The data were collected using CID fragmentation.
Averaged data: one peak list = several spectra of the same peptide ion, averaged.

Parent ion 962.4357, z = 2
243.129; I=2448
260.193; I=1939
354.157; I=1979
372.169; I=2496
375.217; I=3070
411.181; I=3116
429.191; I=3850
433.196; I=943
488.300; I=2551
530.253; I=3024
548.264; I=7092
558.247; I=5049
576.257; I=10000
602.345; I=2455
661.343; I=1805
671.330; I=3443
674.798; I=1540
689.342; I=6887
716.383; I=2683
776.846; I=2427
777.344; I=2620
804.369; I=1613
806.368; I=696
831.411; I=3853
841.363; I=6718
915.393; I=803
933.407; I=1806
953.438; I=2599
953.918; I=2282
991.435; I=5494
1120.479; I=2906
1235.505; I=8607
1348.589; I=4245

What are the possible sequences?
EIEGFIDEC(+57.02)N(+0.98)NNLDLK
Match probability: 85%
Close rivals: EIEGFIDEC(+57.02)NN(+0.98)NLDLK (confidence 10%)

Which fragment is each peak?
- 260.193: y2
- 375.217: y3
- 488.300: y4
- 602.345: y5
- 716.383: y6
- 831.411: y7
- 991.435: y8
- 1120.479: y9
- 1235.505: y10
- 1348.589: y11
- 674.798: y11²⁺
- 776.846: y13²⁺
- 841.363: y14²⁺
- 243.129: b2
- 372.169: b3
- 429.191: b4
- 576.257: b5
- 689.342: b6
- 804.369: b7
- 933.407: b8
- 354.157: b3-H2O
- 411.181: b4-H2O
- 558.247: b5-H2O
- 671.330: b6-H2O
- 915.393: b8-H2O
- 548.264: a5
- 661.343: a6
- 953.918: parent-NH3²⁺
- 433.196: GFID internal
- 777.344: y13²⁺+i

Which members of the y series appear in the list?
y2, y3, y4, y5, y6, y7, y8, y9, y10, y11, y13 and y14.